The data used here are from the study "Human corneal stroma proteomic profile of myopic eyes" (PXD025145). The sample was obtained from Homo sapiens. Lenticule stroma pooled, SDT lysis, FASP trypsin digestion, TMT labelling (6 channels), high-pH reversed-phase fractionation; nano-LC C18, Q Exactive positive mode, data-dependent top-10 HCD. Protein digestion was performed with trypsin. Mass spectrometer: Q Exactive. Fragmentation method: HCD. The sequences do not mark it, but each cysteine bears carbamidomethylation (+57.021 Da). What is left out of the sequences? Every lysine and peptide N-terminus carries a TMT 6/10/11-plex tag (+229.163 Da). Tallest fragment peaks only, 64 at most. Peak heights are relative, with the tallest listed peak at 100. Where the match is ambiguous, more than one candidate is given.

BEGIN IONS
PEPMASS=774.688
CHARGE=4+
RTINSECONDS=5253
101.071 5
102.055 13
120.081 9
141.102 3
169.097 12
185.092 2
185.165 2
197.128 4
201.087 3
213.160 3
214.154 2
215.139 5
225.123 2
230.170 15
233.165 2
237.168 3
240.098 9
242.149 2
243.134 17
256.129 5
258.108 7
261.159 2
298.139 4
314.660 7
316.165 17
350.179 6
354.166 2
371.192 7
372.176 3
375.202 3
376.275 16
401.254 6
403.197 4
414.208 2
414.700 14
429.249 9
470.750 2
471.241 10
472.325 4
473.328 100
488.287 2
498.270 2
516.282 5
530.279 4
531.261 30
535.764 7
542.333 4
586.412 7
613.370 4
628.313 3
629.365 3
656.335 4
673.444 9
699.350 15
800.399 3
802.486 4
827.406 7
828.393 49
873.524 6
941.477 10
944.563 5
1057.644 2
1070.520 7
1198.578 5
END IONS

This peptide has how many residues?
25 residues in total.

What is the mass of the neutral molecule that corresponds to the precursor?
The m/z less the proton mass (1.00728), all multiplied by 4, is 3094.723 Da.

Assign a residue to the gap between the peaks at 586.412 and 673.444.
The spacing of 87.032 matches serine (S), whose residue mass is 87.032.

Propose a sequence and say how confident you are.
N[+0.9840]ADPAELEQIVLSPAFILAAESLPK - high, 95%

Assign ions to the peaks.
376.275: y1
473.328: y2
237.168: y2 2+
586.412: y3
673.444: y4
802.486: y5
873.524: y6
944.563: y7
1057.644: y8
531.261: b3
628.313: b4
699.350: b5
828.393: b6
941.477: b7
1070.520: b8
1198.578: b9
800.399: a6
141.102: internal PA-CO
169.097: internal PA
185.092: internal SP
185.165: internal IV-CO
201.087: internal AE
213.160: internal IV
214.154: internal QI-CO
215.139: internal EL-CO
225.123: internal EL-H2O
233.165: internal FI-CO
240.098: internal EQ-H2O
242.149: internal QI
243.134: internal EL
256.129: internal SPA
258.108: internal EQ
261.159: internal FI
298.139: internal PAE
316.165: internal PAF
354.166: internal ELE-H2O
371.192: internal LEQ
372.176: internal ELE
403.197: internal SPAF
429.249: internal PAFI
542.333: internal PAFIL
613.370: internal PAFILA
101.071: imm. Q
102.055: imm. E
120.081: imm. F
230.170: intact tag

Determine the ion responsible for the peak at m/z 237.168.
m/z 237.168 is identified as y2 2+, representing the last 2 residues (PK), charge 2+.

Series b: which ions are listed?
b3, b4, b5, b6, b7, b8 and b9.